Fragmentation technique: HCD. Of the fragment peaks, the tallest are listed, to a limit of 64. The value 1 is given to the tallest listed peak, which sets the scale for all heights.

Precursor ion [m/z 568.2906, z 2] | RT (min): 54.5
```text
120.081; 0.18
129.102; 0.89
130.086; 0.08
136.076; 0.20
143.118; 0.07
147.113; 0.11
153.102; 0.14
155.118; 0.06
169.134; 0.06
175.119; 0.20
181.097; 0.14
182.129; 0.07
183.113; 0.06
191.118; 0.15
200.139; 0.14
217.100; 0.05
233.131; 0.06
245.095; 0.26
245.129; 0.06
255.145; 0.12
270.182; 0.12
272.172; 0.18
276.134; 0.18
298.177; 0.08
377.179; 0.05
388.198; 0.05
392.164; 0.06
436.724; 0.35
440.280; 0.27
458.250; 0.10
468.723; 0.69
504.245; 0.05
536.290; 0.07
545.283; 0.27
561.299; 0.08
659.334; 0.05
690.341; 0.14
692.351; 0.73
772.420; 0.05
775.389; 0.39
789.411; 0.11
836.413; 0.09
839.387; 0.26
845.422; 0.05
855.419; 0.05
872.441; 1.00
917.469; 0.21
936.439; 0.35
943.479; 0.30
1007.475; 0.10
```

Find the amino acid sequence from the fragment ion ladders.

Neutral mass 1134.567 Da (precursor m/z 568.2906, 2+).

y fragments, read from the C-terminus, starting with one water and one proton (19.018):
y1 175.119: +156.101 = R
y2 272.172: +97.053 = P
y3 458.250: +186.078 = W
y4 545.283: +87.033 = S
y5 692.351: +147.068 = F
y6 839.387: +147.036 = M(+15.99)
y7 936.439: +97.052 = P
y8 1007.475: +71.036 = A
MH+ exceeds the last y ion by 128.10, corresponding to K

The sequence assigned to this spectrum is KAPM(ox)FSWPR, and its computed mass is 1134.564 Da.

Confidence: confident
Peak assignments:
120.081 imm F
175.119 y1
182.129 b2-H2O
183.113 b2-NH3
200.139 b2
255.145 y2-NH3
272.172 y2
392.164 int. PM(ox)F
436.724 y7-CH4SO^2
458.250 y3
468.723 y7^2
504.245 y8^2
536.290 prec-CH4SO^2
545.283 y4
692.351 y5
775.389 y6-CH4SO
839.387 y6
872.441 y7-CH4SO
936.439 y7
943.479 y8-CH4SO
1007.475 y8